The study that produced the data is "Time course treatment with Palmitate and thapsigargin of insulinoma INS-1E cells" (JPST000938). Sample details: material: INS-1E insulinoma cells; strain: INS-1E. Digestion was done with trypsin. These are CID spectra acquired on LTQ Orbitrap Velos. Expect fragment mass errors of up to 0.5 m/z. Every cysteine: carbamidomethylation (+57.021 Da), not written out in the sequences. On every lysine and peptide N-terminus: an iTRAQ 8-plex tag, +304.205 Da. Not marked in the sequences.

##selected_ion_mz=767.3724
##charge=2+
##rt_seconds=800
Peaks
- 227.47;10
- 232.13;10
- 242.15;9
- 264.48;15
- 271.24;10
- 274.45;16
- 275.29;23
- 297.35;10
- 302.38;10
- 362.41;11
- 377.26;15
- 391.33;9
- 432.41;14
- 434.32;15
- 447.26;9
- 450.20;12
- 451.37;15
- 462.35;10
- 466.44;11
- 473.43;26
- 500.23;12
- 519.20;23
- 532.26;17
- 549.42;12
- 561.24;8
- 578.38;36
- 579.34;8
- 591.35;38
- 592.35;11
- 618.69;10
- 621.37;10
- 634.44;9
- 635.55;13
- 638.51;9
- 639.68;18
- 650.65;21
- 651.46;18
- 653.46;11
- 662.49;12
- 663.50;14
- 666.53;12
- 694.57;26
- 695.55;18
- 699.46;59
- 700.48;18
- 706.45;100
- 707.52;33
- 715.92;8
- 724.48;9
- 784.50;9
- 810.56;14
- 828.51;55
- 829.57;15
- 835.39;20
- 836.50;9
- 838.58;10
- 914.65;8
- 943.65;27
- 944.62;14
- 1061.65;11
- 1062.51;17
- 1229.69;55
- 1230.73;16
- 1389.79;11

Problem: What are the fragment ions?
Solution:
y2	232.13
y4	473.43
y6	699.46
y7	828.51
y8	943.65
b1	362.41
b4	591.35
b5	706.45
b6	835.39
b8	1061.65
a2	391.33
b4 iso1	592.35
y6 iso1	700.48
b5 iso1	707.52
y7 iso1	829.57
b6 iso1	836.50
y8 iso1	944.62

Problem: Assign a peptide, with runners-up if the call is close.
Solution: GGGDDEPELQGR (confident)

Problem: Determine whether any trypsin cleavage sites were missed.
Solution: None present.

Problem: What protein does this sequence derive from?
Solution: Uncharacterized protein C9orf40 homolog (Q66H24, Rattus norvegicus), residues 62 to 73.